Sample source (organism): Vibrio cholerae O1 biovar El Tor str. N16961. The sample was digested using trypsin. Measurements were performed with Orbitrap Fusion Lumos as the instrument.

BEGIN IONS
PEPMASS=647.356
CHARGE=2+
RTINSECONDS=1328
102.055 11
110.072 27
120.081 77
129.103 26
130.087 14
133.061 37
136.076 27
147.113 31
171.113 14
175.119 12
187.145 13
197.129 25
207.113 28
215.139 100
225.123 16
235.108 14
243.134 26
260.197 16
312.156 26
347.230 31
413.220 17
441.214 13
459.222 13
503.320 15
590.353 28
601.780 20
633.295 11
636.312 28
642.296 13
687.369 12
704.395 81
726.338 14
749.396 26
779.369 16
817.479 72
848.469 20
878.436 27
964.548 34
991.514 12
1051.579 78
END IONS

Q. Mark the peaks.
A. {"y1 +K": 147.113, "y2 +I": 260.197, "y3 +S": 347.230, "y5 +GV": 503.320, "y6 +S": 590.353, "y7 +N": 704.395, "y8 +L": 817.479, "y9 +F": 964.548, "y10 +S": 1051.579, "b2 +EL": 243.134, "y1-H2O": 129.103, "y1-NH3": 130.087, "y7-NH3": 687.369, "b2-H2O": 225.123, "b3-H2O": 312.156, "b4-H2O": 459.222, "a1": 102.055, "a2": 215.139, "internal SF-CO": 207.113, "internal SF": 235.108, "immonium F": 120.081}

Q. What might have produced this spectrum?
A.
  ELSFLNSGVSIK [99%]

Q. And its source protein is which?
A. DNA gyrase subunit B (gyrB, Q9KVX3), residues 192 to 203.

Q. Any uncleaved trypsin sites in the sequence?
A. None.

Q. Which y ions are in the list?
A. y1, y2, y3, y5, y6, y7, y8, y9 and y10.

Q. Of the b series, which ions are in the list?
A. b2.